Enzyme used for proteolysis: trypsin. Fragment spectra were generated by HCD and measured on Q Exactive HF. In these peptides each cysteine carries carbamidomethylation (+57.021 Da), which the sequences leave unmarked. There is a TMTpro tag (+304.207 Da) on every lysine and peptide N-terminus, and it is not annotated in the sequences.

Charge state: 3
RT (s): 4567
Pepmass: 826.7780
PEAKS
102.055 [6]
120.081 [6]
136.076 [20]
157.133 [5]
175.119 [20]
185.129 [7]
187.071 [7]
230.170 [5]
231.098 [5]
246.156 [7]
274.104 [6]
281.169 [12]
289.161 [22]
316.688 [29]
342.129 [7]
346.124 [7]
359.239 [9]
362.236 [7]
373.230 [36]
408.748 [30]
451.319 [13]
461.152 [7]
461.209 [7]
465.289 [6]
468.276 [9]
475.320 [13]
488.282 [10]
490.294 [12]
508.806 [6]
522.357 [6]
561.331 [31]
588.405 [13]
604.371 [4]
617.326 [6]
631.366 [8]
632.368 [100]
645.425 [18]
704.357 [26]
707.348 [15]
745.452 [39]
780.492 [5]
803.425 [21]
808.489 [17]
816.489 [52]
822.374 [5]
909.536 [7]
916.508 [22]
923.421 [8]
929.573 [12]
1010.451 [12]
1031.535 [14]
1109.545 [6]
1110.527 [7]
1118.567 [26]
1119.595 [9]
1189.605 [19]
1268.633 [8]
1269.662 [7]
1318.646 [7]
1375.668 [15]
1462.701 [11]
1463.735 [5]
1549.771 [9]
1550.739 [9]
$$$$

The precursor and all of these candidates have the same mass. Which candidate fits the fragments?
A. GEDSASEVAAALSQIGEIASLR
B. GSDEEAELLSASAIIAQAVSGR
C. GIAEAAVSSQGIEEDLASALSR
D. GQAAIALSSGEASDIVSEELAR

Answer: D (GQAAIALSSGEASDIVSEELAR).

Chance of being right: 90%
Annotated peaks:
immonium E: 102.055
internal AI-CO: 157.133
y1: 175.119
internal AI: 185.129
internal GE: 187.071
y2: 246.156
internal SGE: 274.104
internal SEE: 346.124
y3: 359.239
b1: 362.236
y4: 488.282
b2: 490.294
b3: 561.331
a4: 604.371
y5: 617.326
b4: 632.368
y6: 704.357
b5: 745.452
y7: 803.425
b6: 816.489
y8: 916.508
b7: 929.573
y9: 1031.535
y10: 1118.567
y11: 1189.605
y12: 1318.646
y13: 1375.668
y14: 1462.701
Probably mixed in: GILGYTEDDVVSTDFVGDNR [z=3] - y2 289.161, y4 461.209, b2 475.320, b3 588.405, b4 645.425, y6 707.348, b5 808.489, y7 822.374, b6 909.536, y8 923.421, y9 1010.451, b9 1268.633